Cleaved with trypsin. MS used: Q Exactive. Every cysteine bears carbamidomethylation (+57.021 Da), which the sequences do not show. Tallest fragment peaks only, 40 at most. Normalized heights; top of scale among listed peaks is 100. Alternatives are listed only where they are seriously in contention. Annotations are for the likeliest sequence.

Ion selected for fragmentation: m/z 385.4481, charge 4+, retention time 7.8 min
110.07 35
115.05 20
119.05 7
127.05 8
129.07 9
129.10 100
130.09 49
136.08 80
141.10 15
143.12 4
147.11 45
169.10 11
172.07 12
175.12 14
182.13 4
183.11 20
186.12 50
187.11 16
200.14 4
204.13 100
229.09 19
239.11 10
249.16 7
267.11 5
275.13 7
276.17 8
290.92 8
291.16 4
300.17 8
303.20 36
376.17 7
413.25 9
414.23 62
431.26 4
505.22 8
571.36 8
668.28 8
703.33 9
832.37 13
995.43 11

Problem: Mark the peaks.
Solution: {"y1 +K": 147.11, "y2 +G": 204.13, "y3 +V": 303.20, "y4 +Q": 431.26, "b2 +GG": 115.05, "b3 +N": 229.09, "b7": 703.33, "b8 +E": 832.37, "b9 +Y": 995.43, "y1-H2O": 129.10, "y1-NH3": 130.09, "y2-H2O": 186.12, "y2-NH3": 187.11, "y4-H2O": 413.25, "y4-NH3": 414.23, "b6-NH3²⁺": 275.13, "int GN": 172.07, "int TH": 239.11, "int HE": 267.11, "int THH": 376.17, "int THHE": 505.22, "imm(H)": 110.07, "imm(Y)": 136.08}

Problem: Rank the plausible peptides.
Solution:
- GGNVTHHEYIQVGK 99%

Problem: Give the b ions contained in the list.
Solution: b2, b3, b7, b8 and b9.

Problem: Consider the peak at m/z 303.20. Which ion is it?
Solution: At m/z 303.20: y3, corresponding to the last 3 residues (VGK), charge 1+.